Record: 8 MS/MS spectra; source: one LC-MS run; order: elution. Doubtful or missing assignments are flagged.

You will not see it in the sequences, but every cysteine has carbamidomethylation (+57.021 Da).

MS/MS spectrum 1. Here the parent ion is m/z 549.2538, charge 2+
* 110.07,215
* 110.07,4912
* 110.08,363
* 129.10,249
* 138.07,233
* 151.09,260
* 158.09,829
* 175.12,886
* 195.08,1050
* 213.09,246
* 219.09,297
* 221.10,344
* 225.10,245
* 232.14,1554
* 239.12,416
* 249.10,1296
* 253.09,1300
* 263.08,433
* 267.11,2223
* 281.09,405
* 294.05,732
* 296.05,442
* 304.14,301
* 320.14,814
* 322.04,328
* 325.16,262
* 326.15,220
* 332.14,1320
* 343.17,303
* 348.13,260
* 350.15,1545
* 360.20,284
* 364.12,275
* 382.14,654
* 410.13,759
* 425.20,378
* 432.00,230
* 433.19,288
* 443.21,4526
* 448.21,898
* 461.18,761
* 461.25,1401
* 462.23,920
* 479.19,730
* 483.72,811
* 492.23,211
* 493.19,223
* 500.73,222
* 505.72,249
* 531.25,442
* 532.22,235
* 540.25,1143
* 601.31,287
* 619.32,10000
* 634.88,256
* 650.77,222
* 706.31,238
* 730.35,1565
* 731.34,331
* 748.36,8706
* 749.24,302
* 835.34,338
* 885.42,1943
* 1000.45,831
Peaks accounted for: 175.12 y1 +R, 232.14 y2 +G, 360.20 y3 +Q, 461.25 y4 +T, 619.32 y6 +AS, 748.36 y7 +E, 885.42 y8 +H, 443.21 y8²⁺, 1000.45 y9 +D, 500.73 y9²⁺, 213.09 b2 +PD, 350.15 b3 +H, 479.19 b4 +E, 158.09 y1-NH3, 343.17 y3-NH3, 531.25 y5-NH3, 601.31 y6-H2O, 730.35 y7-H2O, 731.34 y7-NH3, 195.08 b2-H2O, 332.14 b3-H2O, 461.18 b4-H2O, 532.22 b5-H2O, 540.25 precursor-H2O²⁺, 225.10 int DH-CO, 239.12 int HE-CO, 249.10 int HE-H2O, 253.09 int DH, 267.11 int HE, 364.12 int DHE-H2O, 382.14 int DHE, 110.07 imm(H)
Proposed peptide: PDHEASTQGR (confidence 99%)

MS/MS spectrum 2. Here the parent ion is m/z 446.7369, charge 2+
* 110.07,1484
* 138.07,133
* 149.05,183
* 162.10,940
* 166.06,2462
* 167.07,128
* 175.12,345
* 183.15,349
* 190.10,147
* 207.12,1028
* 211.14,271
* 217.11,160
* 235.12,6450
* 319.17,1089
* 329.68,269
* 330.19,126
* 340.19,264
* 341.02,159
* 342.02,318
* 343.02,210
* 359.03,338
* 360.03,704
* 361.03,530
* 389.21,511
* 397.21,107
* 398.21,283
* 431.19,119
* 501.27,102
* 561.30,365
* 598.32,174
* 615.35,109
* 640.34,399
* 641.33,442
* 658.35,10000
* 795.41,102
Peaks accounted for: 175.12 y1 +R, 319.17 y3 +GS, 561.30 y5 +LE, 658.35 y6 +P, 329.68 y6²⁺, 795.41 y7 +H, 398.21 y7²⁺, 235.12 b2 +PH, 431.19 y4-NH3, 640.34 y6-H2O, 641.33 y6-NH3, 389.21 y7-H2O²⁺, 217.11 b2-H2O, 207.12 a2, 183.15 int PL-CO, 211.14 int PL, 340.19 int PLE, 397.21 int PLEG, 110.07 imm(H)
Proposed peptide: PHPLEGSR (confidence 99%)

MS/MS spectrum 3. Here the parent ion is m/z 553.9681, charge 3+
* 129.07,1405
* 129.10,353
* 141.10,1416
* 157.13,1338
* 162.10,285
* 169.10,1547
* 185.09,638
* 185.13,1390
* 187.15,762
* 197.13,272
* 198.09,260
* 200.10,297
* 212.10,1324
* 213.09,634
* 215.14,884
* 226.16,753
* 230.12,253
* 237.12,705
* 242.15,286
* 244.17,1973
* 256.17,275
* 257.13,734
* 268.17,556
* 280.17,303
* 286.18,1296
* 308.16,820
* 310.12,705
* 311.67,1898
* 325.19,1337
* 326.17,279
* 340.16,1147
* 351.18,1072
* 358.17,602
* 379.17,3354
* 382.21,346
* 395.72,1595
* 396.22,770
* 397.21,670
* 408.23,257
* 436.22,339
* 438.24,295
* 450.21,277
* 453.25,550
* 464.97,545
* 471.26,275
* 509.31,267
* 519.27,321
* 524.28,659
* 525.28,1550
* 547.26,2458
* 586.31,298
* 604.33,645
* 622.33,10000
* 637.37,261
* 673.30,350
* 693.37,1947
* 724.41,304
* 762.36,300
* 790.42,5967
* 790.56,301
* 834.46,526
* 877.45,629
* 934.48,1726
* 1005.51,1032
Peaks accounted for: 244.17 y2 +PK, 438.24 y4 +GH, 525.28 y5 +S, 622.33 y6 +P, 311.67 y6²⁺, 693.37 y7 +A, 790.42 y8 +P, 395.72 y8²⁺, 877.45 y9 +S, 934.48 y10 +G, 1005.51 y11 +A, 129.07 b2 +GA, 257.13 b3 +Q, 358.17 b4 +T, 471.26 b5 +L, 129.10 y1-H2O, 226.16 y2-H2O, 604.33 y6-H2O, 586.31 y13-H2O²⁺, 340.16 b4-H2O, 453.25 b5-H2O, 524.28 b6-H2O, 637.37 b7-H2O, 141.10 int PA-CO, 157.13 int LA-CO, 169.10 int PA, 185.09 int SP, 185.13 int LA, 187.15 int TL-CO, 197.13 int TL-H2O, 200.10 int AQ, 212.10 int QT-H2O, 215.14 int TL, 230.12 int QT, 242.15 int LAG, 256.17 int ALA, 268.17 int TLA-H2O, 286.18 int TLA, 379.17 int PSGH, 547.26 int PAPSGH
Proposed peptide: GAQTLALAGSPAPSGHPK (confidence 99%)

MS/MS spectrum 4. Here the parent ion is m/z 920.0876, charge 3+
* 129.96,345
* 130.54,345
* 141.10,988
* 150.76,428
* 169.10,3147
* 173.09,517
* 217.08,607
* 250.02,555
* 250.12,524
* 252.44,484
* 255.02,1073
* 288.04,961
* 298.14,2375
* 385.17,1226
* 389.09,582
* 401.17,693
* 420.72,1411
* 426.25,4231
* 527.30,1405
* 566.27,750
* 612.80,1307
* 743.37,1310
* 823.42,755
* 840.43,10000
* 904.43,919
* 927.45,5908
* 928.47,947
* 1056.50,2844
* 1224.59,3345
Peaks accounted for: 426.25 y4, 527.30 y5 +T, 743.37 y7 +SE, 840.43 y8 +P, 420.72 y8²⁺, 927.45 y9 +S, 1056.50 y10 +E, 1224.59 y12 +PA, 612.80 y12²⁺, 401.17 b4, 141.10 int PA-CO, 169.10 int PA, 217.08 int SE, 298.14 int EPA, 385.17 int ETPG
Proposed peptide: SPSETPGPSPAGPAGDEPAESPSETPGPR (confidence 90%)

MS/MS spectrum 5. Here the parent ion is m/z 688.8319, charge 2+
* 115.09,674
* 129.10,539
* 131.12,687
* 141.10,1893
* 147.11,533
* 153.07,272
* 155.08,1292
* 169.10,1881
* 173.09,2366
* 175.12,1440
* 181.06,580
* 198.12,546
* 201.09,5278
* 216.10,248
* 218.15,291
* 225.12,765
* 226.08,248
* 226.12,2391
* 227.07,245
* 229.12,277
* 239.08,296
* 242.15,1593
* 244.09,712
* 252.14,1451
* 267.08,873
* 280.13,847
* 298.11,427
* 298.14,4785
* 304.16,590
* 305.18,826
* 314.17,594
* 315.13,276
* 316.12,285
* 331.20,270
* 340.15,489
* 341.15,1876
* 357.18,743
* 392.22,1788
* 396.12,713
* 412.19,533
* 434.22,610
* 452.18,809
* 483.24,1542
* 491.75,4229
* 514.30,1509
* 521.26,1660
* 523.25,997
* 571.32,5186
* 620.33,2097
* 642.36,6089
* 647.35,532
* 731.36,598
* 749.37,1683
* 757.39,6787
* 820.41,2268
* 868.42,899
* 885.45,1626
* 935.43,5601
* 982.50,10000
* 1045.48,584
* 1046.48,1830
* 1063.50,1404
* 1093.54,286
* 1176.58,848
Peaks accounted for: 147.11 y1 +K, 218.15 y2 +A, 305.18 y3 +S, 392.22 y4 +S, 521.26 y5 +E, 620.33 y6 +V, 749.37 y7 +E, 820.41 y8 +A, 935.43 y9 +D, 1063.50 y10 +Q, 1176.58 y11 +L, 201.09 b2 +AE, 314.17 b3 +L, 129.10 y1-H2O, 731.36 y7-H2O, 1045.48 y10-H2O, 1046.48 y10-NH3, 523.25 y10-H2O²⁺, 173.09 a2, 298.11 int DAE-H2O, 315.13 int QDA, 316.12 int DAE, 357.18 int LQD
Proposed peptide: AELQDAEVESSAK (confidence 99%)

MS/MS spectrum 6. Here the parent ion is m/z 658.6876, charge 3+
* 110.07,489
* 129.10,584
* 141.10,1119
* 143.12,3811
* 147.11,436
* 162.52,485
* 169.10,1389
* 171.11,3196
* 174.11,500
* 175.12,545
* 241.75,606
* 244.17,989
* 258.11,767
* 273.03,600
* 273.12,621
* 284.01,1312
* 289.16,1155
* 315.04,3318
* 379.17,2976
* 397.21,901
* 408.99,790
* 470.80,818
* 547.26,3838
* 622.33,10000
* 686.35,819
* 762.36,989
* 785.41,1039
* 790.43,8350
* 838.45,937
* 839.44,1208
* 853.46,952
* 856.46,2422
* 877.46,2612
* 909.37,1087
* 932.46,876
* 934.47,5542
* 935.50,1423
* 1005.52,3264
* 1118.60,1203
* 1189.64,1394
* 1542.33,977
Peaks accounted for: 147.11 y1 +K, 244.17 y2 +P, 622.33 y6, 790.43 y8 +PA, 877.46 y9 +S, 934.47 y10 +G, 1005.52 y11 +A, 1118.60 y12 +L, 1189.64 y13 +A, 171.11 b2 +VA, 856.46 b10, 129.10 y1-H2O, 838.45 b10-H2O, 839.44 b10-NH3, 143.12 a2, 141.10 int PA-CO, 169.10 int PA, 273.12 int ASGG, 379.17 int PSGH, 547.26 int PAPSGH, 110.07 imm(H)
Proposed peptide: VASGGAQTLALAGSPAPSGHPK (confidence 90%)

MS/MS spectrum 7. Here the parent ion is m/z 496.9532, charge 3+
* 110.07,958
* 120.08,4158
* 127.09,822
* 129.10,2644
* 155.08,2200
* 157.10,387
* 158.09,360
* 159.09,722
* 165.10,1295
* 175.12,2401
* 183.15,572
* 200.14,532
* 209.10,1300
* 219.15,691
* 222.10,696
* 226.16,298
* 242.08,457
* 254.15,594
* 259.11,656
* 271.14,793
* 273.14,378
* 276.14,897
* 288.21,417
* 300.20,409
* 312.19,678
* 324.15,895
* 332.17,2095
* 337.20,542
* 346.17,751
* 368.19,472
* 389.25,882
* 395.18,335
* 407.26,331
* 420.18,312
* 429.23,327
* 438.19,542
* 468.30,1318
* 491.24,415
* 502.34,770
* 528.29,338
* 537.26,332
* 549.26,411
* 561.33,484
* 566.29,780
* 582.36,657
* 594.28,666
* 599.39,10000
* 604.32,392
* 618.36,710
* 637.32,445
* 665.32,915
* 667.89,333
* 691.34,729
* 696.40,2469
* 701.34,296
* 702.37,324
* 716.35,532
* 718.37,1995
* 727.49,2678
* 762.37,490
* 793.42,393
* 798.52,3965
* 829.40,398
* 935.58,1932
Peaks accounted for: 175.12 y1 +R, 288.21 y2 +L, 389.25 y3 +T, 502.34 y4 +L, 599.39 y5 +P, 300.20 y5²⁺, 727.49 y6 +K, 798.52 y7 +A, 935.58 y8 +H, 468.30 y8²⁺, 561.33 y9²⁺ +W, 618.36 y10²⁺ +N, 667.89 y11²⁺ +V, 696.40 y12²⁺ +G, 155.08 b2 +PG, 254.15 b3 +V, 368.19 b4 +N, 691.34 b6 +WH, 346.17 b6²⁺, 762.37 b7 +A, 158.09 y1-NH3, 582.36 y5-NH3, 127.09 a2, 226.16 a3, 129.10 int GV-CO, 157.10 int GV, 200.14 int AK, 209.10 int HA, 271.14 int GVN, 312.19 int PLT, 324.15 int WH, 337.20 int HAK, 438.19 int NWH, 537.26 int VNWH, 110.07 imm(H), 159.09 imm(W)
Proposed peptide: PGVNWHAKPLTLR (confidence 99%)

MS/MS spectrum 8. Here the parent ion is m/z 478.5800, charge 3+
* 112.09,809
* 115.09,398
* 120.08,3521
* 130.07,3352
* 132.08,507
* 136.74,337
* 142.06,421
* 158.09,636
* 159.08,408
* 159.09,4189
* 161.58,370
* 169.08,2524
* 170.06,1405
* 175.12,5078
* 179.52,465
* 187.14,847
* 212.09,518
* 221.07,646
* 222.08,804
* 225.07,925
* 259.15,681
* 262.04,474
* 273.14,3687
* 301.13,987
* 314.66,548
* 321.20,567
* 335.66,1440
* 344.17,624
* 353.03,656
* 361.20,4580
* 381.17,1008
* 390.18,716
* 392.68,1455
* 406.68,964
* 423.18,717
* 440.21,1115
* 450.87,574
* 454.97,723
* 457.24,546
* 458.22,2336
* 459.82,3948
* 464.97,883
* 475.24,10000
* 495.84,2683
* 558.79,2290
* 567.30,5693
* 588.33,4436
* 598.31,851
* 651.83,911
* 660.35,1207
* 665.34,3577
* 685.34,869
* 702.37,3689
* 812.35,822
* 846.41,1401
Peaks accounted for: 175.12 y1 +R, 361.20 y2 +W, 475.24 y3 +N, 588.33 y4 +L, 702.37 y5 +N, 567.30 y8²⁺ +RFQ, 846.41 b6, 158.09 y1-NH3, 344.17 y2-NH3, 458.22 y3-NH3, 685.34 y5-NH3, 558.79 y8-NH3²⁺, 273.14 int NW-CO, 301.13 int NW, 390.18 int FQN, 112.09 imm(R-NH3), 120.08 imm(F), 159.09 imm(W)
Proposed peptide: (+43.01)-Q(+0.98)KRFQNLNWR (confidence 50%) or (+43.01)-QKRFQNLNWR as its M+1 isotope (confidence 25%) or (+43.01)-QKRFQ(+0.98)NLNWR (confidence 10%)

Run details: The material is from Homo sapiens. These are HCD spectra.